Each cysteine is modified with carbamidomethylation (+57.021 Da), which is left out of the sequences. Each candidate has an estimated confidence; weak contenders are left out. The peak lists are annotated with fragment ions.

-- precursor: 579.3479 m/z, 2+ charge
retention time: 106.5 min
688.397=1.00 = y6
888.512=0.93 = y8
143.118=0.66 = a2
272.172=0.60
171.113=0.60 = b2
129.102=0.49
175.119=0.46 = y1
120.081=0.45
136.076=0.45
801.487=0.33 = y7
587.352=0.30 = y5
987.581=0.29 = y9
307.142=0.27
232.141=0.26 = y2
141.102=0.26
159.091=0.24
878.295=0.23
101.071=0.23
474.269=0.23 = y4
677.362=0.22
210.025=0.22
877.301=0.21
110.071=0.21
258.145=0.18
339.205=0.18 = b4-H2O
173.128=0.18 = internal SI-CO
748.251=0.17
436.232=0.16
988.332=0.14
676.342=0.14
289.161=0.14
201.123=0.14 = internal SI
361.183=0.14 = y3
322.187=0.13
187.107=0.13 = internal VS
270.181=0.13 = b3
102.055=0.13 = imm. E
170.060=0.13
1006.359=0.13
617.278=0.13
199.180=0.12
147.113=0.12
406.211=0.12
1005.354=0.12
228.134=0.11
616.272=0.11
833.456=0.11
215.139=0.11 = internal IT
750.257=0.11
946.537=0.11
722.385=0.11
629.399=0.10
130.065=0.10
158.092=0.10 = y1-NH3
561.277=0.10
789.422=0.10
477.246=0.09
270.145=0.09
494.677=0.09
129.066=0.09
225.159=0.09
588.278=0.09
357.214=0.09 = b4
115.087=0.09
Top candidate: GIVSITLIEGR
ID confidence: secure
Modified residues: none | Monoisotopic mass: 1156.6816 Da | Error: -0.3 ppm | Explained intensity: 45% | Cleavages seen: 9 of 10 | Source protein: Multiple C2 and transmembrane domain-containing protein 1 (Mctp1, E9PV86) | Location: 422-432 | Species: Mus musculus | Neutral mass: 1156.681 Da

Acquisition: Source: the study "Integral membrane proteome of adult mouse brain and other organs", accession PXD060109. Species of origin: Mus musculus. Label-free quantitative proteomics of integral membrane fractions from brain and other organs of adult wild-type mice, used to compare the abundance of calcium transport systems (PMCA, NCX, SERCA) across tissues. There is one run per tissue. Sample conditions: genotype: wild type; material: forebrain; extract: integral membrane fraction (carbonate-extracted); time: adult. The proteins underwent trypsin digestion.